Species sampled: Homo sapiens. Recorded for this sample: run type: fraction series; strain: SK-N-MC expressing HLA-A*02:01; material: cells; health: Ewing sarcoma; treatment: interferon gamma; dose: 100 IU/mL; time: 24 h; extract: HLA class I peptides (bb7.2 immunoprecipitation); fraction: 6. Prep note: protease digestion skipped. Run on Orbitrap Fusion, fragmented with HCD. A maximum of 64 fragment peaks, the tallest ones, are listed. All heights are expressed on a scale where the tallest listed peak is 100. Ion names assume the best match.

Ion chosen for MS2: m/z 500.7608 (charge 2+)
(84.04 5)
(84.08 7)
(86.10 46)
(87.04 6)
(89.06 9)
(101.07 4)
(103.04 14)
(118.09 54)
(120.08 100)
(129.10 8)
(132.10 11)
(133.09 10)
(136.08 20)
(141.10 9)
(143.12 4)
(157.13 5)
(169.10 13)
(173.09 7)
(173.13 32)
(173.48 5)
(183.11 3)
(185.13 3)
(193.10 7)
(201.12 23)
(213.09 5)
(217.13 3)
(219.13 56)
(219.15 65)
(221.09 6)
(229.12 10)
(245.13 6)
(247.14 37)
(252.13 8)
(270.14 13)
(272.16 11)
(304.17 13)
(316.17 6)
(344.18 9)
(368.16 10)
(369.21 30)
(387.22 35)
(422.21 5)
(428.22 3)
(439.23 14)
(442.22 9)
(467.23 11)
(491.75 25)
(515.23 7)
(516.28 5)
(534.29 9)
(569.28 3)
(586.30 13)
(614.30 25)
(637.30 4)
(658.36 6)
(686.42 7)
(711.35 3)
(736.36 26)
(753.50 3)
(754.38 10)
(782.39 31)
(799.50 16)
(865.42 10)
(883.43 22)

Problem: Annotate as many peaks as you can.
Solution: 118.09 y1 +V; 219.13 y2 +T; 387.22 y4 +PA; 534.29 y5 +F; 247.14 b2 +FV; 304.17 b3 +G; 467.23 b4 +Y; 614.30 b5 +F; 711.35 b6 +P; 782.39 b7 +A; 883.43 b8 +T; 201.12 y2-18; 272.16 y3-18; 369.21 y4-18; 516.28 y5-18; 736.36 y7-18; 865.42 b8-18; 219.15 a2; 439.23 a4; 586.30 a5; 491.75 precursor-18(2+); 141.10 int(PA-28); 169.10 int(PA); 173.09 int(AT); 193.10 int(GY-28); 217.13 int(FP-28); 221.09 int(GY); 245.13 int(FP); 252.13 int(PAT-18); 270.14 int(PAT); 316.17 int(FPA); 368.16 int(GYF); 120.08 imm F; 136.08 imm Y

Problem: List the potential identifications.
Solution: FVGYFPATV
Confidence in the match: confident, 99%